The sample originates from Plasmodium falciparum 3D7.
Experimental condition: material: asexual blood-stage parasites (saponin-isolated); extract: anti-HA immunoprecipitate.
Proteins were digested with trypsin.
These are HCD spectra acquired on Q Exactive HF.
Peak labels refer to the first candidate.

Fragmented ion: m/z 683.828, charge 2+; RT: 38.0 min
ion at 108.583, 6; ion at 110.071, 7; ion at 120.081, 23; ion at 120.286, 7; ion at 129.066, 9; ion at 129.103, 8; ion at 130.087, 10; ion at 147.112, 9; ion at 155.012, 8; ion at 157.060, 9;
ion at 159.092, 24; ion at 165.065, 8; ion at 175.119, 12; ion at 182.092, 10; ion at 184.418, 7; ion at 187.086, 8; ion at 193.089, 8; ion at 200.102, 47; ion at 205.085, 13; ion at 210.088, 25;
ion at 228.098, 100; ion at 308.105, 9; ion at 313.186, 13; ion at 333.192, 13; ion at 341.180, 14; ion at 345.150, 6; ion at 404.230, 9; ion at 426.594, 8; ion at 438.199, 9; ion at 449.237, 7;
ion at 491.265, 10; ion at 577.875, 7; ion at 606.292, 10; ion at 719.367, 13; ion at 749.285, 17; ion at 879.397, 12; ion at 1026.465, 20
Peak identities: 147.112 (y1 +K); 333.192 (y2 +W); 404.230 (y3 +A); 491.265 (y4 +S); 606.292 (y5 +D); 719.367 (y6 +L); 879.397 (y7 +C(cam)); 1026.465 (y8 +F); 157.060 (b1 +(ac)-N); 228.098 (b2 +A); 341.180 (b3 +L); 129.103 (y1-H2O); 130.087 (y1-NH3); 210.088 (b2-H2O); 129.066 (a1); 200.102 (a2); 313.186 (a3); 308.105 (int(FC(cam))); 120.081 (Imm-F); 159.092 (Imm-W)
Sequence: (ac)-NALFC(cam)LDSAWK
Reliability: 0.90
Theoretical neutral mass: 1365.6387 Da | Explained intensity: 72% | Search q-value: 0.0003 | Protein: Alpha-2-macroglobulin (A2M, Q7SIH1)